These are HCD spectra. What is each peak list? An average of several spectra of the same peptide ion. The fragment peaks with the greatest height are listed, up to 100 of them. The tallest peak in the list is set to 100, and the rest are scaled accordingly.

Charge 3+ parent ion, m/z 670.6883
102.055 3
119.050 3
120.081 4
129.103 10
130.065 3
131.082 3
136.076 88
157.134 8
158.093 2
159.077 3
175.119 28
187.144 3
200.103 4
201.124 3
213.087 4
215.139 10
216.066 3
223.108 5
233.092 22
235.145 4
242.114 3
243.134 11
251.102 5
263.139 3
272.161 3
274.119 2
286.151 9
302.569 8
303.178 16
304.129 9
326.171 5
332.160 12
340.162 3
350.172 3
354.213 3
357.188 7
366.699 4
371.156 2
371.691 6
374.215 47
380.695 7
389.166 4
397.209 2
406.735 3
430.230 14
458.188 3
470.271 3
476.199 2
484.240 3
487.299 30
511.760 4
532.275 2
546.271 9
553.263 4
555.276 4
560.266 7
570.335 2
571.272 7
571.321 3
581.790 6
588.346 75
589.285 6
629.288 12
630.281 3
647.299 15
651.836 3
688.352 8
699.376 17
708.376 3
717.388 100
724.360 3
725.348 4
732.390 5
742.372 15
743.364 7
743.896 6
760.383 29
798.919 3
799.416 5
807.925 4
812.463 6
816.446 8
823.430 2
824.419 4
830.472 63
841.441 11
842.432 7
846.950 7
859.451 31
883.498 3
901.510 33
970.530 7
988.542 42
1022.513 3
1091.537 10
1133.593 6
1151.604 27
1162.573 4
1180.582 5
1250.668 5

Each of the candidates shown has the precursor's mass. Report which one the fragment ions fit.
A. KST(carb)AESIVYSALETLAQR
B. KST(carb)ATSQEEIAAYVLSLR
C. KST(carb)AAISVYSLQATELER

Answer: A

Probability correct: 0.99
Peak annotations:
* 717.388 = y6+
* 136.076 = Imm-Y
* 588.346 = y5+
* 830.472 = y7+
* 374.215 = y3+
* 988.542 = y9+
* 901.510 = y8+
* 859.451 = b8+
* 487.299 = y4+
* 760.383 = b7+
* 175.119 = y1+
* 1151.604 = y10+
* 233.092 = int(YS-H2O)
* 699.376 = y6-H2O+
* 303.178 = y2+
* 742.372 = b7-H2O+
* 647.299 = b6+
* 430.230 = b8++
* 629.288 = b6-H2O+
* 332.160 = int(VYS-H2O)
* 243.134 = int(LE)
* 841.441 = b8-H2O+
* 1091.537 = b10-H2O+
* 215.139 = int(TL)
* 546.271 = b10-H2O++
* 286.151 = y2-NH3+
* 842.432 = b8-NH3+
* 560.266 = b5+
* 970.530 = y9-H2O+
* 380.695 = b7++
* 357.188 = y3-NH3+
* 743.364 = b7-H2O+ iso1
* 812.463 = y7-H2O+
* 581.790 = b11-H2O++
* 1133.593 = y10-H2O+
* 371.691 = b7-H2O++
* 1250.668 = y11+
* 251.102 = int(YS)
* 732.390 = a7+
* 1180.582 = b11+
* 223.108 = int(YS-CO)
* 235.145 = int(VY-CO)
* 511.760 = b9++
* 1162.573 = b11-H2O+
* 200.103 = int(AQ)
* 555.276 = b10++
* 159.077 = int(SA)
* 102.055 = Imm-E
* 187.144 = int(TL-CO)
* 406.735 = y7-H2O++
* 1022.513 = b9+
* 883.498 = y8-H2O+
* 131.082 = int(SA-CO)
* 571.321 = y5-NH3+
* 272.161 = int(SAL)
* 263.139 = int(VY)
* 630.281 = b6-H2O+ iso1
* 201.124 = int(SI)
* 470.271 = y4-NH3+
* 350.172 = int(VYS)
* 158.093 = y1-NH3+
* 532.275 = a5+
* 570.335 = y5-H2O+